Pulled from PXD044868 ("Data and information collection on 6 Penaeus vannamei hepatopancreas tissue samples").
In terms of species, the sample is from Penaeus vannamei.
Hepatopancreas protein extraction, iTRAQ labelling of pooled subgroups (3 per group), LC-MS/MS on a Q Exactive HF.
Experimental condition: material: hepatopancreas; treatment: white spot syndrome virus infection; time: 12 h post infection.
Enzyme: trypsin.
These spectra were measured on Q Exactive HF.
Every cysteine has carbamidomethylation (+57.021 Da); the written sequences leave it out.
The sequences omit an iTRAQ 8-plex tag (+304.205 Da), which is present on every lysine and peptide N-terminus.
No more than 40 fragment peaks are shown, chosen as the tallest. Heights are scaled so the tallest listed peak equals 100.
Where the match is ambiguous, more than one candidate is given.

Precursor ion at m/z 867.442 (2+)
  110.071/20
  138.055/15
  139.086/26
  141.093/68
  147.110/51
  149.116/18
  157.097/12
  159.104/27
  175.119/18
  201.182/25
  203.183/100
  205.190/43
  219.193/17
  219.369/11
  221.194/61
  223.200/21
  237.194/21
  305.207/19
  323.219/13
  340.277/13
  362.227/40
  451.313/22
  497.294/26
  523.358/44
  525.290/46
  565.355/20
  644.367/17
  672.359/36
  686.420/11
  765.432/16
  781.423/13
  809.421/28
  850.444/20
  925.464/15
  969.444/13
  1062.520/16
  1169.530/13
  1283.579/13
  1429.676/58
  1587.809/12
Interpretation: GYFHCAENK, 0.99
PTMs: only the fixed ones
Chemical formula: C63[13C]14H116N20[15N]2O21S
Bonds covered: 7 of 8
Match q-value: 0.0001
Organism: Penaeus vannamei
Specificity: one end was not made by the enzyme
Order not fixed by the main ion series: A6-E7
Assigned peaks: 525.29 b2, 362.23 b1, 672.36 b3, 809.42 b4, 497.29 a2, 451.31 y1, 110.07 Imm-H, 565.36 y2, 305.21 cleaved tag, 644.37 a3, 765.43 y4, 1062.52 y6, 925.46 y5, 781.42 a4, 1169.53 b7, 969.44 b5